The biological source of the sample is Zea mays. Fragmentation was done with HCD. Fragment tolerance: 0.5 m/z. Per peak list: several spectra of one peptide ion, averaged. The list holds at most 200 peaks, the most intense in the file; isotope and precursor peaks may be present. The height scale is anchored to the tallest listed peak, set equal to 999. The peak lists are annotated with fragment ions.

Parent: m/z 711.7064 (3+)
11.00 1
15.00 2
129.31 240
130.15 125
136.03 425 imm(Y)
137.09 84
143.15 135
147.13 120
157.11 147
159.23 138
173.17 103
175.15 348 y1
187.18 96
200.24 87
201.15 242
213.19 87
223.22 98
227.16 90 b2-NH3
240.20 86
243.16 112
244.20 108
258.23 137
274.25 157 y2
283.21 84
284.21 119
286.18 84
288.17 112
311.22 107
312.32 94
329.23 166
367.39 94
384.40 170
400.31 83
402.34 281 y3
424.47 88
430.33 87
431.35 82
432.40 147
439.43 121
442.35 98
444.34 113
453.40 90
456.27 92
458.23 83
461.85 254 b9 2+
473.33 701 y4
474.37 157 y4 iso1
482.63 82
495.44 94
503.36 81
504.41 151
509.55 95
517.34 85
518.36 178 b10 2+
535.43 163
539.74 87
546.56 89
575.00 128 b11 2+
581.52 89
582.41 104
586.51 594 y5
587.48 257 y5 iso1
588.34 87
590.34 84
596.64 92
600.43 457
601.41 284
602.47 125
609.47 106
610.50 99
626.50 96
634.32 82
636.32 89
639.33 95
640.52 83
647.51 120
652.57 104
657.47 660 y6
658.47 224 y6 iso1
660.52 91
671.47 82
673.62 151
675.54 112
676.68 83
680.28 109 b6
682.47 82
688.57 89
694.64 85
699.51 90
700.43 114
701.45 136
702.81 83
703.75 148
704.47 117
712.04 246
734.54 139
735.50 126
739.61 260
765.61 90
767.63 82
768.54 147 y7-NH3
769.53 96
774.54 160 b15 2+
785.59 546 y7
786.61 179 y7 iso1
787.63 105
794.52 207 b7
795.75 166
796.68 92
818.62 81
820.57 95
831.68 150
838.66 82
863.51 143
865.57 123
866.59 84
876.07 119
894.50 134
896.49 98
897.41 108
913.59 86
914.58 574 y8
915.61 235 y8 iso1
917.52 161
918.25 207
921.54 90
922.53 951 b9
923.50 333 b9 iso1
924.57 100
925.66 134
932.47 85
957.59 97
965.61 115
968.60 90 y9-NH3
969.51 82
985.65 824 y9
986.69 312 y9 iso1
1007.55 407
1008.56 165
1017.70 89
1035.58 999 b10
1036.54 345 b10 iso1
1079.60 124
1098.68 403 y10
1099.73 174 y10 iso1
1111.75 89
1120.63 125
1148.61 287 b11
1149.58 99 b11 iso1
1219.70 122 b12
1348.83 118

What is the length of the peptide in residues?
Length: 20 residues.

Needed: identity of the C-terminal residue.
Residue: arginine (R).

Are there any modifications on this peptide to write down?
No, there is none to report.

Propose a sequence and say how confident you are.
1) SRDSYANAGIIAEQAIAQVR (confident)

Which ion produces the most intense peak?
Peak m/z 1035.58 -> b10: the first 10 residues (SRDSYANAGI), charge 1+.

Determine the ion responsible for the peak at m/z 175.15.
Peak m/z 175.15 -> y1: the last residue (R), charge 1+.

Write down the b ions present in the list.
b6, b7, b9, b10, b11, b12 and b15.